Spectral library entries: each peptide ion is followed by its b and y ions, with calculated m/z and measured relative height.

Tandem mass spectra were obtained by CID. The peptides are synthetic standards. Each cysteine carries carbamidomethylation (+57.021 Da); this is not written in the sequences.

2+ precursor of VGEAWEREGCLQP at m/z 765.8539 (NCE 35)
244.13	12	y2
286.14	12	b3
357.18	23	b4
357.21	23	y3
430.21	7	y7++
479.22	3	b8++
507.74	11	b9++
517.24	10	y4
543.26	27	b5
574.27	17	y5
587.75	22	b10++
587.77	22	y9++
623.29	16	y10++
644.29	117	b11++
672.30	35	b6
687.81	16	y11++
703.31	26	y6
708.32	999	b12++
716.32	18	y12++
828.40	34	b7
859.41	31	y7
957.44	41	b8
988.45	29	y8
1014.46	27	b9
1174.49	49	b10
1174.53	49	y9
1245.57	3	y10
1287.58	88	b11
1415.64	25	b12

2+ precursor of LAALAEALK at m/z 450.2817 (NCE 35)
147.11	14	y1
185.13	319	b2
256.17	142	b3
260.20	14	y2
322.70	2	y6++
331.23	21	y3
358.22	40	y7++
369.25	114	b4
393.74	8	y8++
440.29	46	b5
460.28	72	y4
531.31	343	y5
569.33	14	b6
640.37	20	b7
644.40	207	y6
715.43	999	y7
753.45	51	b8
786.47	109	y8

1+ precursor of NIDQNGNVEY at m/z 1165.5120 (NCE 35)
343.16	5	b3
410.19	1	y3
471.22	31	b4
524.24	6	y4
581.26	11	y5
585.26	78	b5
642.28	78	b6
695.30	122	y6
756.33	135	b7
823.36	112	y7
855.40	999	b8
938.39	257	y8
984.44	808	b9
1051.47	45	y9

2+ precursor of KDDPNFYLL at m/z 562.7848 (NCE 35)
244.13	6	b2
245.19	201	y2
359.16	55	b3
359.16	55	b6++
408.25	175	y3
440.70	229	b7++
456.21	10	b4
497.24	999	b8++
555.32	23	y4
570.25	19	b5
669.36	7	y5
717.32	354	b6
766.41	49	y6
880.38	512	b7
881.44	208	y7
993.47	584	b8
996.47	5	y8

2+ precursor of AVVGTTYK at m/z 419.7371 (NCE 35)
147.11	3	y1
171.11	278	b2
270.18	79	b3
285.15	1	y5++
310.18	4	y2
327.20	11	b4
334.68	151	y6++
384.22	11	y7++
411.22	91	y3
428.25	2	b5
512.27	22	y4
529.30	2	b6
569.29	258	y5
668.36	999	y6
692.36	4	b7
767.43	4	y7

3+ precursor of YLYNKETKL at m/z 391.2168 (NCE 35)
132.10	5	y1
181.13	1	y3++
245.65	2	y4++
260.20	6	y2
277.15	127	b2
309.69	8	y5++
341.68	5	b5++
361.24	27	y3
366.72	28	y6++
406.20	7	b6++
440.22	105	b3
448.25	999	y7++
456.73	2	b7++
490.29	15	y4
504.79	295	y8++
520.77	44	b8++
554.26	3	b4
618.38	8	y5
682.36	3	b5
732.43	4	y6
811.40	1	b6
895.49	1	y7
912.45	1	b7

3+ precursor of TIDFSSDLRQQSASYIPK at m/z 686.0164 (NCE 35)
215.14	25	b2
244.17	15	y2
304.18	1	y5++
330.17	23	b3
357.25	5	y3
383.21	4	y7++
447.24	1	y8++
477.23	23	b4
511.27	7	y9++
518.26	10	b9++
520.31	4	y4
564.27	13	b5
582.29	13	b10++
589.32	19	y10++
607.34	9	y5
645.86	59	y11++
646.32	59	b11++
651.30	9	b6
678.38	26	y6
703.38	20	y12++
725.35	3	b13++
746.89	41	y13++
765.41	21	y7
766.33	21	b7
768.87	5	b14++
790.41	127	y14++
850.40	8	b15++
863.94	72	y15++
879.41	7	b8
893.47	15	y8
906.94	16	b16++
921.46	999	y16++
955.47	12	b17++
1021.53	8	y9
1035.51	3	b9
1177.63	1	y10
1290.72	1	y11
1291.63	1	b11

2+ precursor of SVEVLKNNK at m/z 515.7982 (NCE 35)
147.11	7	y1
187.11	287	b2
252.15	2	y4++
261.16	41	y2
308.69	13	y5++
316.15	355	b3
358.23	124	y6++
375.20	301	y3
415.22	308	b4
422.75	999	y7++
472.28	133	y8++
503.29	464	y4
528.30	97	b5
616.38	680	y5
656.40	24	b6
715.45	550	y6
770.44	61	b7
844.49	662	y7
884.48	95	b8
943.56	2	y8

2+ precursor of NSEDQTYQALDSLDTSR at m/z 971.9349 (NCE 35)
331.12	22	b3
363.20	167	y3
446.15	69	b4
478.23	333	y4
489.25	5	y9++
553.28	9	y10++
574.21	70	b5
591.31	201	y5
675.26	120	b6
678.34	707	y6
685.33	9	y12++
749.36	36	y13++
793.37	999	y7
806.88	22	y14++
838.32	212	b7
871.40	179	y15++
906.45	680	y8
914.91	88	y16++
966.38	4	b8
977.49	371	y9
1037.42	180	b9
1105.55	654	y10
1150.50	318	b10
1265.53	292	b11
1268.61	459	y11
1352.56	137	b12
1369.66	343	y12
1465.64	128	b13
1497.72	110	y13
1580.67	118	b14
1612.74	129	y14
1681.72	44	b15
1741.79	12	y15
1768.75	33	b16

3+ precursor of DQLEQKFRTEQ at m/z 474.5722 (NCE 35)
147.08	23	y1
244.09	250	b2
267.14	1	y4++
276.12	2	y2
340.67	17	y5++
357.18	50	b3
371.69	10	b6++
377.17	11	y3
404.72	41	y6++
445.22	6	b7++
468.75	2	y7++
486.22	19	b4
523.27	32	b8++
533.27	269	y4
533.27	269	y8++
573.80	16	b9++
589.81	999	y9++
614.28	13	b5
638.32	169	b10++
653.84	11	y10++
680.34	33	y5
742.37	5	b6
808.43	3	y6
889.44	1	b7
936.49	1	y7

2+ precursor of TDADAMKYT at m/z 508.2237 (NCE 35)
217.08	589	b2
271.64	19	y4++
283.13	354	y2
288.12	240	b3
307.15	2	y5++
364.67	2	y6++
367.16	21	b7++
400.19	54	y7++
403.15	295	b4
411.22	421	y3
448.69	372	b8++
457.70	371	y8++
474.18	289	b5
542.26	562	y4
605.22	381	b6
613.30	519	y5
728.33	500	y6
733.32	448	b7
799.37	999	y7
896.38	899	b8
914.39	58	y8

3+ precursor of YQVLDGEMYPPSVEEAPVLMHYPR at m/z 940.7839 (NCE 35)
272.17	1	y2
292.13	16	b2
352.17	1	y5++
391.20	21	b3
435.24	9	y3
458.25	2	y7++
504.28	9	b4
506.77	13	y8++
542.29	11	y9++
572.29	13	y4
606.81	4	y10++
619.31	15	b5
671.33	25	y11++
676.33	7	b6
703.33	15	y5
720.87	9	y12++
764.38	10	y13++
805.37	51	b7
812.91	32	y14++
816.42	11	y6
861.44	999	y15++
915.49	29	y7
936.41	1	b8
1008.49	241	y17++
1012.54	64	y8
1073.01	45	y18++
1083.58	40	y9
1099.48	87	b9
1101.52	282	y19++
1193.56	4	b21++
1196.53	5	b10
1212.62	12	y10
1215.58	172	y21++
1265.11	104	y22++
1275.09	1	b22++
1293.58	4	b11
1323.62	1	b23++
1329.14	1	y23++
1341.66	24	y11
1380.61	12	b12
1440.73	2	y12
1479.68	4	b13
1527.76	4	y13
1608.73	2	b14
1624.82	18	y14
1721.87	2	y15
1808.80	2	b16

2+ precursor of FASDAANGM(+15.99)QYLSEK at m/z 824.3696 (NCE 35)
276.16	54	y2
306.14	34	b3
363.19	575	y3
421.17	112	b4
476.27	317	y4
486.23	25	y8++
492.21	336	b5
543.25	35	y9++
563.25	233	b6
614.29	93	y11++
639.33	266	y5
671.80	35	y12++
677.29	165	b7
715.32	539	y13++
734.31	87	b8
750.84	104	y14++
767.39	281	y6
881.35	62	b9
914.43	165	y7
971.45	841	y8
1009.40	94	b10
1085.49	999	y9
1156.53	692	y10
1172.47	162	b11
1227.57	273	y11
1285.55	324	b12
1342.59	74	y12
1372.58	77	b13
1429.63	81	y13
1500.66	25	y14
1501.63	94	b14

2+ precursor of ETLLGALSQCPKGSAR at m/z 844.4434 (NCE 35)
246.16	7	y2
333.19	14	y3
344.18	83	b3
390.21	161	y4
452.23	62	y8++
457.27	63	b4
495.74	91	y9++
514.29	42	b5
518.30	49	y5
552.28	71	y10++
585.32	175	b6
587.80	110	y11++
615.36	631	y6
616.31	312	y12++
649.84	61	b12++
672.86	419	y13++
678.35	124	b13++
698.41	135	b7
721.87	166	b14++
729.40	323	y14++
757.39	82	b15++
775.39	539	y7
779.92	372	y15++
785.44	104	b8
903.45	332	y8
913.50	67	b9
990.48	999	y9
1073.53	135	b10
1103.56	722	y10
1170.58	31	b11
1174.60	312	y11
1231.62	858	y12
1298.68	59	b12
1344.71	83	y13
1355.70	59	b13
1442.73	44	b14
1457.79	11	y14
1513.77	98	b15
1558.84	13	y15